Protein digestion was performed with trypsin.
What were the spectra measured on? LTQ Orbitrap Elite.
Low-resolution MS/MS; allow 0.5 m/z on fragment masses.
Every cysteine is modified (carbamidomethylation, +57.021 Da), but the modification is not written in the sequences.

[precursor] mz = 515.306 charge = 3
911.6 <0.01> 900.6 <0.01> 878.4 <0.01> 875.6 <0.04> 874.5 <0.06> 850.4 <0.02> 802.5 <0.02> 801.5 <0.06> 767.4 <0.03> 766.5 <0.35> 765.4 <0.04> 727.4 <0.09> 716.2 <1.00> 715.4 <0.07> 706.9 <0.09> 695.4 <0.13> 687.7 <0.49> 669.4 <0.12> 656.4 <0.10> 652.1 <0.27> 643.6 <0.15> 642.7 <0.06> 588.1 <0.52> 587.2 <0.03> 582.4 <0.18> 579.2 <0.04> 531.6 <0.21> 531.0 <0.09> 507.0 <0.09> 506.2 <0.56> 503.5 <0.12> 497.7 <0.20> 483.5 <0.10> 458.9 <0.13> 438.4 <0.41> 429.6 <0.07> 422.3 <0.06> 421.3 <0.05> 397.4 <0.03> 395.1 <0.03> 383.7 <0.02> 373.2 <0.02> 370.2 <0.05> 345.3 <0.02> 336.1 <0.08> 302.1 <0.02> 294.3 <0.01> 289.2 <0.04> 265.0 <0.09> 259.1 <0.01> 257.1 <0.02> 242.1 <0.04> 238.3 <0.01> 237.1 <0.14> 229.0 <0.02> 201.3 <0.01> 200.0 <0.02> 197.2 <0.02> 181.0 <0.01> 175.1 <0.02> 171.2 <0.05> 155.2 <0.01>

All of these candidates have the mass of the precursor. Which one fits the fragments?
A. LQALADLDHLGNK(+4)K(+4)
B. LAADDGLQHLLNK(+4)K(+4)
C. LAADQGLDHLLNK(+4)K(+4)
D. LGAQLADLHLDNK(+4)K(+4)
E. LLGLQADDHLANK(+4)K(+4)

D; LGAQLADLHLDNK(+4)K(+4). The b and y ions that match come to 5 for A, 4 for B, 6 for C, 14 for D and 2 for E.

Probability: 99%
Assigned peaks: {"b_2": 171.2, "b_3": 242.1, "b_4": 370.2, "y_3": 397.4, "y_7(2+)": 438.4, "y_12(3+)": 458.9, "y_9(2+)": 531.6, "y_10(2+)": 588.1, "y_11(2+)": 652.1, "b_7": 669.4, "y_12(2+)": 687.7, "y_13-18(2+)": 706.9, "y_13(2+)": 716.2, "b_8-17": 765.4}